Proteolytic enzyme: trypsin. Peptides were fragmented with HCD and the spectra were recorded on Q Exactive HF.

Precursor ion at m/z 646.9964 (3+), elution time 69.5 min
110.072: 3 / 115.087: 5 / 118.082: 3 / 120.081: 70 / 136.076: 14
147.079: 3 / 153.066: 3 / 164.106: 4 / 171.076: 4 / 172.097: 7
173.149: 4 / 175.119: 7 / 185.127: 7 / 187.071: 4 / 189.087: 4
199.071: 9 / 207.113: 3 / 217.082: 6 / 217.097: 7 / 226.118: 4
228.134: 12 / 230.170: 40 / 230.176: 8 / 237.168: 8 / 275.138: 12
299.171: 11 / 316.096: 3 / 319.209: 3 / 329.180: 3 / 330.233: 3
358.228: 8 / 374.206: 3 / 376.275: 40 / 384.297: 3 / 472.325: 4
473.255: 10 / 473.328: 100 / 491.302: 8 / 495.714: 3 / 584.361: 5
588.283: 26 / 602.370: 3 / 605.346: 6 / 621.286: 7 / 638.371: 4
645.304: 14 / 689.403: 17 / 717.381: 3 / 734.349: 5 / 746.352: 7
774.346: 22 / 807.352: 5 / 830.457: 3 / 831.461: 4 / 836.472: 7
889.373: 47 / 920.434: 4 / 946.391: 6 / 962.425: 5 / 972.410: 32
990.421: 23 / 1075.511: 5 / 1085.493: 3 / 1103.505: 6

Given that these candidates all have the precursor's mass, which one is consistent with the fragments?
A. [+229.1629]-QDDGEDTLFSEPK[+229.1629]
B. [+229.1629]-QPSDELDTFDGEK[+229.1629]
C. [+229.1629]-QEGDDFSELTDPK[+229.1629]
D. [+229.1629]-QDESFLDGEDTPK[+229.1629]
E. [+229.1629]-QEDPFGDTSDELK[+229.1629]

Which one? A, [+229.1629]-QDDGEDTLFSEPK[+229.1629]. Counting the matched b and y ions gives 14 for A, 2 for B, 6 for C, 6 for D and 2 for E.

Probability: 99%
Peak annotations: y2 473.328 | imm(F) 120.081 | b6 889.373 | cleaved tag 230.170 | y1 376.275 | b7-H2O 972.410 | b3 588.283 | b7 990.421 | b5 774.346 | y4 689.403 | b4 645.304 | b2 473.255 | internal DT-H2O 199.071 | b1 358.228 | y2++ 237.168 | y5 836.472 | a5 746.352 | b8 1103.505 | internal DT 217.082 | a8 1075.511 | y3-H2O 584.361 | a7 962.425 | internal DT-CO 189.087 | internal GE 187.071 | y3 602.370 | b8-H2O 1085.493 | a1 330.233